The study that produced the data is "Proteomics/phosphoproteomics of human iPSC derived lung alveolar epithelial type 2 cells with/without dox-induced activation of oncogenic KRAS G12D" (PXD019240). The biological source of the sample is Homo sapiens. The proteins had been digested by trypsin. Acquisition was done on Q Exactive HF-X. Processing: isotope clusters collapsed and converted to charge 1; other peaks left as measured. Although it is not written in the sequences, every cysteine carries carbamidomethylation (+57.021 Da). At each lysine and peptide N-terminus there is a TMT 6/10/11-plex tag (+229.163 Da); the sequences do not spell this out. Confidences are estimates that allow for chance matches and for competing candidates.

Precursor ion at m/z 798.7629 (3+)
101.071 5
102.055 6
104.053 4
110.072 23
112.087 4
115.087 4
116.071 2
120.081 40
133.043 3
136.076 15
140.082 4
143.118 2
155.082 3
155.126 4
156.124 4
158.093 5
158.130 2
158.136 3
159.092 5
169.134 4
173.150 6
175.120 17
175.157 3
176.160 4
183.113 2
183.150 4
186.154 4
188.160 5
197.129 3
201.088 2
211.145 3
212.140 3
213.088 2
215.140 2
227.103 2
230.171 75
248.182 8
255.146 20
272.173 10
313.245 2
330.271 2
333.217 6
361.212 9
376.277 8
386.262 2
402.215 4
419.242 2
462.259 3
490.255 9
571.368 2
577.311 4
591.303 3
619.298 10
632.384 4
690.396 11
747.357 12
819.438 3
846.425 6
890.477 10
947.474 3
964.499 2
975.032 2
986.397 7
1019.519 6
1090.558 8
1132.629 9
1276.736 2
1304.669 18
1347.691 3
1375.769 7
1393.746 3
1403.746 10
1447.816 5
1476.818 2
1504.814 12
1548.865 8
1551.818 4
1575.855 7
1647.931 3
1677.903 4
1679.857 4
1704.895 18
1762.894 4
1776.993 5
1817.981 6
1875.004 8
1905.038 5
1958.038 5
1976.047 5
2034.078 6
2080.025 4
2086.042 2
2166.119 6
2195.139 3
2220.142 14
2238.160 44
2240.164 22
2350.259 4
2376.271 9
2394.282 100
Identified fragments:
- p+, 2394.28
- cleaved tag, 230.17
- immonium F, 120.08
- y(2)-NH3+, 255.15
- b(11)+, 1704.90
- y(1)+, 175.12
- b(4)+, 747.36
- b(9)+, 1504.81
- y(6)+, 690.40
- y(2)+, 272.17
- y(8)+, 890.48
- b(3)+, 619.30
- b(2)+, 490.26
- b(1)+, 361.21
- y(12)+, 1548.87
- y(10)+, 1090.56
- b(13)+, 1875.00
- b(10)+, 1575.86
- b(8)+, 1375.77
- b(5)+, 846.43
- a(1)+, 333.22
- y(16)+, 2034.08
- immonium E, 102.06
- b(12)+, 1817.98
- y(9)+, 1019.52
- immonium Q, 101.07
- y(15)+, 1905.04
- b(14)+, 1976.05
- b(14)-H2O+, 1958.04
- y(11)+, 1447.82
- y(1)-NH3+, 158.09
- y(5)+, 577.31
- immonium R-NH3, 112.09
- immonium M, 104.05
- y(3)-NH3+, 402.22
- a(2)+, 462.26
- a(3)+, 591.30
- b(6)+, 947.47
- y(13)+, 1647.93
- y(7)+, 819.44
- y(3)+, 419.24
- a(9)+, 1476.82
Proposed peptides: {"MEEQVTKAEAELGTFPR": 0.99}
Mods: only the fixed ones
Elemental formula: C99[13C]8H174N24[15N]2O33S
Mass error: +0.1 ppm
Bond coverage: 16 of 16
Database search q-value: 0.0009
From protein: Biogenesis of lysosome-related organelles complex 1 subunit 4 (BLOC1S4, Q9NUP1)
Location: 152-168
Taxon: Homo sapiens
Precursor neutral mass: 2393.267 Da